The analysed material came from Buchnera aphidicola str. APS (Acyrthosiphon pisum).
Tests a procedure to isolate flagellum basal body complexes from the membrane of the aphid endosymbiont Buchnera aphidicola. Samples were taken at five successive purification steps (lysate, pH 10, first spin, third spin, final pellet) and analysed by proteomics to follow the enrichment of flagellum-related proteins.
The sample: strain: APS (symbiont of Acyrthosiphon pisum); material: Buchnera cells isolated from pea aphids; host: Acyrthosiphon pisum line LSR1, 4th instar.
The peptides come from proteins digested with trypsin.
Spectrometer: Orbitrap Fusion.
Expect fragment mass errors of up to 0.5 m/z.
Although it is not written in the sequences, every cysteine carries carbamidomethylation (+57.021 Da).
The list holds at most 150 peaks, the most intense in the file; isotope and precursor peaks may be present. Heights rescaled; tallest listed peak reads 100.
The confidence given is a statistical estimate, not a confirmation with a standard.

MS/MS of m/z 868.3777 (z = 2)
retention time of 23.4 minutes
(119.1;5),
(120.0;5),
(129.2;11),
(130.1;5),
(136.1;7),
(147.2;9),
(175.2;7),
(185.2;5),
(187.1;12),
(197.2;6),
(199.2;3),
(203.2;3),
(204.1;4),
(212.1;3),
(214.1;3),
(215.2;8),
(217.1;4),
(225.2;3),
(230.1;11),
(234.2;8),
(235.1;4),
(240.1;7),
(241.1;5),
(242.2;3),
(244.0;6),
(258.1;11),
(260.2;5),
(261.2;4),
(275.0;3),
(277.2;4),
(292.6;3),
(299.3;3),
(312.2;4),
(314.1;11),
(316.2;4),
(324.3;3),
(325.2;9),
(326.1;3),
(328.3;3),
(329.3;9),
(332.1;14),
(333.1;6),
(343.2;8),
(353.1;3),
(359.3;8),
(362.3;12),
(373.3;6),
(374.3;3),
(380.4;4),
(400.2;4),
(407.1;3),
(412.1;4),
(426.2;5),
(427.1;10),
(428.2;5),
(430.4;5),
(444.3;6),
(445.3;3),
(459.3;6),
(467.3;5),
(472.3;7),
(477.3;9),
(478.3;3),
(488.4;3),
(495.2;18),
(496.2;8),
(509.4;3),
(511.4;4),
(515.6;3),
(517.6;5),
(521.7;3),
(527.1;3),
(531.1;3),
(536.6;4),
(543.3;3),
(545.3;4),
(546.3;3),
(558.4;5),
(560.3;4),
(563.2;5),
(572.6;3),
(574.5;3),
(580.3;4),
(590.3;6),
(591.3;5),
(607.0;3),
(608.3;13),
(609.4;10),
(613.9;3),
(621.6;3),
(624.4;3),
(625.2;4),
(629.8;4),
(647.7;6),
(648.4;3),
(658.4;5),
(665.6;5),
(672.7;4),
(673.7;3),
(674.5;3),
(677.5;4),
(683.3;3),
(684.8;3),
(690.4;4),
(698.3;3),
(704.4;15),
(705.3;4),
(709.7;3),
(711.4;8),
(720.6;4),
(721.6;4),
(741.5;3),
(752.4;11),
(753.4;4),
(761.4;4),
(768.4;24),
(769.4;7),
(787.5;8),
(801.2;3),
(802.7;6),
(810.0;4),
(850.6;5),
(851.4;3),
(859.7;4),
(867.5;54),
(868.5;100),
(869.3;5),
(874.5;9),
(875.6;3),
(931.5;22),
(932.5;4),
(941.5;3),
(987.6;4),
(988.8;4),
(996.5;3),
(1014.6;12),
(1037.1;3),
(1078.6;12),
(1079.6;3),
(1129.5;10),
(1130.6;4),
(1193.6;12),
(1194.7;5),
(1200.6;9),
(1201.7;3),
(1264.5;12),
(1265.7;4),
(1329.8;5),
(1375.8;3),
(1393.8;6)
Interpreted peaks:
immonium F	120.0
y1-H2O	129.2
immonium Y	136.1
y1	147.2
a2	187.1
b2-H2O	197.2
b2	215.2
y2-NH3	217.1
y2	234.2
b3-H2O	325.2
b3	343.2
y4	362.3
a4	444.3
b4	472.3
y5	477.3
y5 M+1	478.3
b5	543.3
y6	624.4
b6	658.4
y7	711.4
y14++	761.4
y8	768.4
y8 M+1	769.4
precursor-H2O++	859.7
y9	931.5
y9 M+1	932.5
y10	1078.6
y10 M+1	1079.6
y11	1193.6
y11 M+1	1194.7
y12	1264.5
y12 M+1	1265.7
Peptide: ITQEADFYGSM[Oxidation]DGASK
P(correct): 0.99
Elemental formula: C73H110N18O29S; Monoisotopic mass: 1734.7407 Da; Intensity explained: 26%; Measured neutral mass: 1734.741 Da; Order not shown by the fragments: I1-T2, G13-A14